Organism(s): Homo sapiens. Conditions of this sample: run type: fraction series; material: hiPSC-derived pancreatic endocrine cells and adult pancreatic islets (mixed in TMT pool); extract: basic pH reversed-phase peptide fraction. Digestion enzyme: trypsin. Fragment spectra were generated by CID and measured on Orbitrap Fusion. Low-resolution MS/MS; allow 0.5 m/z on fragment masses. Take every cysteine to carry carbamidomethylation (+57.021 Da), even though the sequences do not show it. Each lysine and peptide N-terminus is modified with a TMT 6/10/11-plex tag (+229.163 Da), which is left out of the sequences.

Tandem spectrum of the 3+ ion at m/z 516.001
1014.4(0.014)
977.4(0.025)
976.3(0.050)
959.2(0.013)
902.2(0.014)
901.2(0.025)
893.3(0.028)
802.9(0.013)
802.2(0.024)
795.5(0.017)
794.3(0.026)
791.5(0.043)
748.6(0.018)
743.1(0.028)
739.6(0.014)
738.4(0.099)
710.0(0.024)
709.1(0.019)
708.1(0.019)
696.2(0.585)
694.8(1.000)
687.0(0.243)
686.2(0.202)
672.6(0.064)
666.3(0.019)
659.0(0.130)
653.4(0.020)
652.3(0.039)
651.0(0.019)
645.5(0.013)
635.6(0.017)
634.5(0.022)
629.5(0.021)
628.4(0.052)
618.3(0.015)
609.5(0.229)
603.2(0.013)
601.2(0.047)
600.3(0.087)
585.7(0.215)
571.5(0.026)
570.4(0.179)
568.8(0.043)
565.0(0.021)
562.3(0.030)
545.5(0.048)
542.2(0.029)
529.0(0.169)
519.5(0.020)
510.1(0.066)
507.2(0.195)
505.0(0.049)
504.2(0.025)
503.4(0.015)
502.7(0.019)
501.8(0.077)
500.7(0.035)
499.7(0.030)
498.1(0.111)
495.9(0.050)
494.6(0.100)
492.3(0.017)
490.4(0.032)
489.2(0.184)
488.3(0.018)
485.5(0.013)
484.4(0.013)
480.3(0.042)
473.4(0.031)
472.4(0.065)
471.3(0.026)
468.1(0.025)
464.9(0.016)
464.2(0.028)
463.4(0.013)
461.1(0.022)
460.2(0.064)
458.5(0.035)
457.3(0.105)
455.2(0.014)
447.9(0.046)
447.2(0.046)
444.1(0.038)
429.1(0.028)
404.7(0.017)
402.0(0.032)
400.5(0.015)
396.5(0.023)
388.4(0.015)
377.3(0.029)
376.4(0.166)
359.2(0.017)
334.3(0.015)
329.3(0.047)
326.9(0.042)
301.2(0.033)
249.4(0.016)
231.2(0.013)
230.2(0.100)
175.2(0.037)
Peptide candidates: {"VQLPAYLKR": "99%"}
Modified residues: only the fixed ones | Calculated mass: 1544.9808 Da | Cleavages seen: 5 of 8 | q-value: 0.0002 | Source protein: CDGSH iron-sulfur domain-containing protein 2 (CISD2, Q8N5K1) | Location: 12-20 | Precursor neutral mass: 1544.981 Da | Order taken from the database: P4-A5, Y6-K8
Peaks accounted for: y8^2+ 609.5, b8^2+ 686.2, y6^2+ 489.2, b3 570.4, b2 457.3, b5 738.4, y7^2+ 545.5, y1 175.2, b2 isotope 458.5, a1 301.2, b3 isotope 571.5